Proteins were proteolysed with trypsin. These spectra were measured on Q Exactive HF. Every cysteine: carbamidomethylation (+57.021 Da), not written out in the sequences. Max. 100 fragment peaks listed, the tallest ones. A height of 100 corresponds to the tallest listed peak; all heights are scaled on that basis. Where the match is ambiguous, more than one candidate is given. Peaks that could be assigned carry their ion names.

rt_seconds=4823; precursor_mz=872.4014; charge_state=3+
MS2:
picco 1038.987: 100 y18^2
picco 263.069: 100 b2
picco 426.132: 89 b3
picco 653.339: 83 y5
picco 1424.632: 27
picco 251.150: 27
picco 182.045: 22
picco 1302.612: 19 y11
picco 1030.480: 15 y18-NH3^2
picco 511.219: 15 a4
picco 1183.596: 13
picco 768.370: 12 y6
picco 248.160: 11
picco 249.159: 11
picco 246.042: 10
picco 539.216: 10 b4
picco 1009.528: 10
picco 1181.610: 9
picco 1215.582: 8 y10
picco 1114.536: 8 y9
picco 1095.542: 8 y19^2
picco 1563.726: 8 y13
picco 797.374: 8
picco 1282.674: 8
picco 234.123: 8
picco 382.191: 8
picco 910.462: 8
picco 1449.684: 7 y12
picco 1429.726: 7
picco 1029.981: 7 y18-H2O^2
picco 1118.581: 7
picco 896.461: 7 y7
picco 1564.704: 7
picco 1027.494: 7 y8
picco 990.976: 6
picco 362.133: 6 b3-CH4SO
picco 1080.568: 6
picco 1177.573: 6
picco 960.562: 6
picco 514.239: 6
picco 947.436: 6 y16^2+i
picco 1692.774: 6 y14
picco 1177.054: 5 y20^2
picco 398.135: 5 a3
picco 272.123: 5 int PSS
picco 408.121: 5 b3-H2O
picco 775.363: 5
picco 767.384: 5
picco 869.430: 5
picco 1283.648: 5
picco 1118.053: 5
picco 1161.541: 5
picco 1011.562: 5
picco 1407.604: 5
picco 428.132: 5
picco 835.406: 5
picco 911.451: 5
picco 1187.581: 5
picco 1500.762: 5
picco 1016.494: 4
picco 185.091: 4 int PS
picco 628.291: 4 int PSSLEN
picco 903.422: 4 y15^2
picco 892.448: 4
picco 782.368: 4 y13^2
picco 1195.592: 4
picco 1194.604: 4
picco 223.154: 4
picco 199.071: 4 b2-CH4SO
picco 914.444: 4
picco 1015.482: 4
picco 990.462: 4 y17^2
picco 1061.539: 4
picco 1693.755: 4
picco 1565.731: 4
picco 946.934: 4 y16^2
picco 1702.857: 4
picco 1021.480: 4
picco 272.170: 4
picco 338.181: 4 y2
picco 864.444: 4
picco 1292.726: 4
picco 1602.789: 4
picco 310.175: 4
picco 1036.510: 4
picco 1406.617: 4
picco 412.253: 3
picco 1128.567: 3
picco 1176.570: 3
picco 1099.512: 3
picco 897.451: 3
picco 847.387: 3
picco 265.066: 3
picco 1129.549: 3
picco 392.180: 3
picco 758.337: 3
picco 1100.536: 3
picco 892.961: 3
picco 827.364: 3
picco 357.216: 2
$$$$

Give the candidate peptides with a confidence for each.
DM(ox)YIPSSLENFSTSMKDPAFYR
ID confidence: 99%